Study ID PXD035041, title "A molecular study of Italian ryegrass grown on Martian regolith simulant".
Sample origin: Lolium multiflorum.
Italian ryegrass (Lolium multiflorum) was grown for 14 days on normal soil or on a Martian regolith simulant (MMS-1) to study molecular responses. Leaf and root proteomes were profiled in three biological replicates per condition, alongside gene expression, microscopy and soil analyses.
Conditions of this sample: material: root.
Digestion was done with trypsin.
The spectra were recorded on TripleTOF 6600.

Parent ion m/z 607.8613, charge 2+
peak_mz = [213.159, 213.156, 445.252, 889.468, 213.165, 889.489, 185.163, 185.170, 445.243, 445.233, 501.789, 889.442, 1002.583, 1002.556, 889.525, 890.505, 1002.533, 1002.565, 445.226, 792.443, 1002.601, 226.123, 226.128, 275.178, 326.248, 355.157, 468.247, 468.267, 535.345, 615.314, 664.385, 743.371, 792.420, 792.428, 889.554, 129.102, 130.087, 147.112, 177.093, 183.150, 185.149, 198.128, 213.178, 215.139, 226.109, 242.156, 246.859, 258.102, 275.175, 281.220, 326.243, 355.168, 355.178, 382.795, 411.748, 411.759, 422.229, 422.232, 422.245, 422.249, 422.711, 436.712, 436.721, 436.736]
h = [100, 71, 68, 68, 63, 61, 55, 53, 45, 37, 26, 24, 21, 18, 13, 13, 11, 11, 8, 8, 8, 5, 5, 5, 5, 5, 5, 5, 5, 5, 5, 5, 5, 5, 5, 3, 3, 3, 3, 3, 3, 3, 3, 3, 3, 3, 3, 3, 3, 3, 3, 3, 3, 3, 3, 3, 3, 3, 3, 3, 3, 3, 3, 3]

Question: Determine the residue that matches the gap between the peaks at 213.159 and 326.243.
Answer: It works out to 113.084, which fits leucine or isoleucine (L/I) (residue mass 113.084).

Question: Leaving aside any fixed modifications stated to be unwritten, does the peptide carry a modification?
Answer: The answer is no.

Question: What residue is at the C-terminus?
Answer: Lysine, K.

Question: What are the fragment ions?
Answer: y1 (147.112) | y3 (275.175) | y4 (422.245) | y6 (664.385) | y7 (792.428) | y8 (889.468) | y8(2+) (445.243) | y9 (1002.565) | y9(2+) (501.789) | b2 (213.159) | b3 (326.243) | y1-H2O (129.102) | y1-NH3 (130.087) | y8-NH3(2+) (436.736) | a2 (185.163) | PQE internal (355.157) | LPQE internal (468.247) | PQELF internal (615.314)

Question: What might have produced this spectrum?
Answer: VLLPQELFGAK
Confidence: 0.99

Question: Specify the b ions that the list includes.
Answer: b2 and b3.

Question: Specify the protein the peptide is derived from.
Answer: FAS1 domain-containing protein (QYE76_054477, A0AAD8SZG3), residues 182 to 192.

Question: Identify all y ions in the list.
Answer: y1, y3, y4, y6, y7, y8 and y9.